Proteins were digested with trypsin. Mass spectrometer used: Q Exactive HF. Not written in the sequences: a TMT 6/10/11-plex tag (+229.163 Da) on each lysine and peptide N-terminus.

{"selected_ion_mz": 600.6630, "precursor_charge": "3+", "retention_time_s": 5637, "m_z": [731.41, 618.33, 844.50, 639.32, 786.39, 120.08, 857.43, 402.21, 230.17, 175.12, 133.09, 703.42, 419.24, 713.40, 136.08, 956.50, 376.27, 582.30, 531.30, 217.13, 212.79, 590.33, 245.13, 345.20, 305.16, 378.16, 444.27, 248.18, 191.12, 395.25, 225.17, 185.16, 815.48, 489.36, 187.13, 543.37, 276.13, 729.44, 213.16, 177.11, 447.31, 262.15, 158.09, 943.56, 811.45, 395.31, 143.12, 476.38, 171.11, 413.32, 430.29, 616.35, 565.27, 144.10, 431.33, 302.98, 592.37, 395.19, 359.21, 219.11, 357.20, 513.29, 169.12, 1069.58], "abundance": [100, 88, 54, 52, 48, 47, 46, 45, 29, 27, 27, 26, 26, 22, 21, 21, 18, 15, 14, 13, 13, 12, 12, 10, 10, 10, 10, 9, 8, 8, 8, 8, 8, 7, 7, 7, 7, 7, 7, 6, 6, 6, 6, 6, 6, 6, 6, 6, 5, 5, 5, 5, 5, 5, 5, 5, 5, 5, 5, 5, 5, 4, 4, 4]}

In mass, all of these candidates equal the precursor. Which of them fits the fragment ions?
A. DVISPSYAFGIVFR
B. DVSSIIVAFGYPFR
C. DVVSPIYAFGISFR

Answer: B (DVSSIIVAFGYPFR). Number of matched b and y ions: 3 for A, 15 for B and 3 for C.

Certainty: confident
Annotated peaks:
- 175.12: y1
- 419.24: y3
- 582.30: y4
- 639.32: y5
- 786.39: y6
- 857.43: y7
- 956.50: y8
- 1069.58: y9
- 345.20: b1
- 444.27: b2
- 531.30: b3
- 618.33: b4
- 731.41: b5
- 844.50: b6
- 943.56: b7
- 158.09: y1-17
- 305.16: y2-17
- 402.21: y3-17
- 565.27: y4-17
- 513.29: b3-18
- 713.40: b5-18
- 590.33: a4
- 703.42: a5
- 143.12: internal VA-28
- 171.11: internal VA
- 185.16: internal IV-28
- 191.12: internal AF-28
- 213.16: internal IV
- 217.13: internal PF-28
- 219.11: internal AF
- 245.13: internal PF
- 276.13: internal AFG
- 120.08: imm F
- 136.08: imm Y
- 230.17: intact tag